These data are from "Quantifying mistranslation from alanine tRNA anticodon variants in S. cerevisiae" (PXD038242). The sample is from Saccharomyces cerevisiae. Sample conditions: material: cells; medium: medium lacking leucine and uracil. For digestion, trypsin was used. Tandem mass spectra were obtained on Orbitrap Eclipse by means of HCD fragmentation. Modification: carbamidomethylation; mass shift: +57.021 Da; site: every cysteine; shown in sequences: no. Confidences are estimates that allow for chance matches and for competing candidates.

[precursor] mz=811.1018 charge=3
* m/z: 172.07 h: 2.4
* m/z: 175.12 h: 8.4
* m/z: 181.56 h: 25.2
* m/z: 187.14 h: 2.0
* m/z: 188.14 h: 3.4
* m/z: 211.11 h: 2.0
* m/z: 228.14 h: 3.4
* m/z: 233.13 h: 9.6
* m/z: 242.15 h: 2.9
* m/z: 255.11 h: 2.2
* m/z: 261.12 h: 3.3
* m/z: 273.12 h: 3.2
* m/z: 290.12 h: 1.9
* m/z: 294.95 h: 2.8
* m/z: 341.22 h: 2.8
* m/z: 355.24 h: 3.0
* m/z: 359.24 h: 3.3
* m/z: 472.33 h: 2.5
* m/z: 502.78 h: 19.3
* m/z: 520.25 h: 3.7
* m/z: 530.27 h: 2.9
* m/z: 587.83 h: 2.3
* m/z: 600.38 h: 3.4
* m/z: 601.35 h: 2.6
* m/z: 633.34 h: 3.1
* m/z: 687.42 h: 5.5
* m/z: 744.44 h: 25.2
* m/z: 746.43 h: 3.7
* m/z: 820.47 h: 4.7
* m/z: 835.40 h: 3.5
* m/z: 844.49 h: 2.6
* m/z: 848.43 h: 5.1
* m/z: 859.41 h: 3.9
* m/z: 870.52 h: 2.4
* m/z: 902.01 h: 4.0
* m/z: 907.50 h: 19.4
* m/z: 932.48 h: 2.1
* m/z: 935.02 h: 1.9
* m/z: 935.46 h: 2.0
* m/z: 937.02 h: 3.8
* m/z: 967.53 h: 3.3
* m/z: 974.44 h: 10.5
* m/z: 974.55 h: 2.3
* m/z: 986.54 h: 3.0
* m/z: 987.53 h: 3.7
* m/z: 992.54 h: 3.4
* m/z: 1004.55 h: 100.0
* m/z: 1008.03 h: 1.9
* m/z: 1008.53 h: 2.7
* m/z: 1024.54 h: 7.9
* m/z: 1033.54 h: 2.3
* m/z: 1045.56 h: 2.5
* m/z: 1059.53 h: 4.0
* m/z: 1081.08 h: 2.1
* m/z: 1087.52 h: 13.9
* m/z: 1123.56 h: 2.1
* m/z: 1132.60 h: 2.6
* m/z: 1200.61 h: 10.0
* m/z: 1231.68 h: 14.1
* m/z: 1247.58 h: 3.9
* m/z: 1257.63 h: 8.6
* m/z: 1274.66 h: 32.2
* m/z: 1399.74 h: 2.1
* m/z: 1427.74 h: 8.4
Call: YGSFPHK[+42.0106]DIIGK[+42.0106]PYGSQIAIR [high]
Mods: acetylation on K7 and acetylation on K12; Monoisotopic mass: 2430.2696 Da; Precursor mass error: +5.7 ppm; Explained intensity: 67%; Backbone bonds with an ion: 13 of 20; Protein match: tRNA (adenine(58)-N(1))-methyltransferase catalytic subunit TRM61 (GCD14, P46959); Species: Saccharomyces cerevisiae; Observed mass: 2430.284 Da; Residues whose order the peaks leave open: Y1-K7, A19-I20
Peak annotations:
* m/z: 172.07 h: 2.4 assignment: none
* m/z: 175.12 h: 8.4 assignment: y1
* m/z: 181.56 h: 25.2 assignment: none
* m/z: 187.14 h: 2.0 assignment: none
* m/z: 188.14 h: 3.4 assignment: none
* m/z: 211.11 h: 2.0 assignment: none
* m/z: 228.14 h: 3.4 assignment: int GK[+42.0106]
* m/z: 233.13 h: 9.6 assignment: int PY-CO
* m/z: 242.15 h: 2.9 assignment: int QI
* m/z: 255.11 h: 2.2 assignment: int GSQ-H2O
* m/z: 261.12 h: 3.3 assignment: int PY
* m/z: 273.12 h: 3.2 assignment: int GSQ
* m/z: 290.12 h: 1.9 assignment: b3-H2O
* m/z: 294.95 h: 2.8 assignment: none
* m/z: 341.22 h: 2.8 assignment: int IGK[+42.0106]
* m/z: 355.24 h: 3.0 assignment: none
* m/z: 359.24 h: 3.3 assignment: y3
* m/z: 472.33 h: 2.5 assignment: y4
* m/z: 502.78 h: 19.3 assignment: y9++
* m/z: 520.25 h: 3.7 assignment: int PHK[+42.0106]D
* m/z: 530.27 h: 2.9 assignment: none
* m/z: 587.83 h: 2.3 assignment: y10++
* m/z: 600.38 h: 3.4 assignment: y5
* m/z: 601.35 h: 2.6 assignment: none
* m/z: 633.34 h: 3.1 assignment: int PHK[+42.0106]DI
* m/z: 687.42 h: 5.5 assignment: y6
* m/z: 744.44 h: 25.2 assignment: y7
* m/z: 746.43 h: 3.7 assignment: none
* m/z: 820.47 h: 4.7 assignment: none
* m/z: 835.40 h: 3.5 assignment: none
* m/z: 844.49 h: 2.6 assignment: none
* m/z: 848.43 h: 5.1 assignment: none
* m/z: 859.41 h: 3.9 assignment: b7
* m/z: 870.52 h: 2.4 assignment: none
* m/z: 902.01 h: 4.0 assignment: none
* m/z: 907.50 h: 19.4 assignment: y8
* m/z: 932.48 h: 2.1 assignment: none
* m/z: 935.02 h: 1.9 assignment: none
* m/z: 935.46 h: 2.0 assignment: none
* m/z: 937.02 h: 3.8 assignment: none
* m/z: 967.53 h: 3.3 assignment: none
* m/z: 974.44 h: 10.5 assignment: b8
* m/z: 974.55 h: 2.3 assignment: none
* m/z: 986.54 h: 3.0 assignment: y9-H2O
* m/z: 987.53 h: 3.7 assignment: y9-NH3
* m/z: 992.54 h: 3.4 assignment: none
* m/z: 1004.55 h: 100.0 assignment: y9
* m/z: 1008.03 h: 1.9 assignment: none
* m/z: 1008.53 h: 2.7 assignment: none
* m/z: 1024.54 h: 7.9 assignment: none
* m/z: 1033.54 h: 2.3 assignment: none
* m/z: 1045.56 h: 2.5 assignment: none
* m/z: 1059.53 h: 4.0 assignment: a9
* m/z: 1081.08 h: 2.1 assignment: none
* m/z: 1087.52 h: 13.9 assignment: b9
* m/z: 1123.56 h: 2.1 assignment: none
* m/z: 1132.60 h: 2.6 assignment: none
* m/z: 1200.61 h: 10.0 assignment: b10
* m/z: 1231.68 h: 14.1 assignment: y11
* m/z: 1247.58 h: 3.9 assignment: none
* m/z: 1257.63 h: 8.6 assignment: b11
* m/z: 1274.66 h: 32.2 assignment: none
* m/z: 1399.74 h: 2.1 assignment: a12
* m/z: 1427.74 h: 8.4 assignment: b12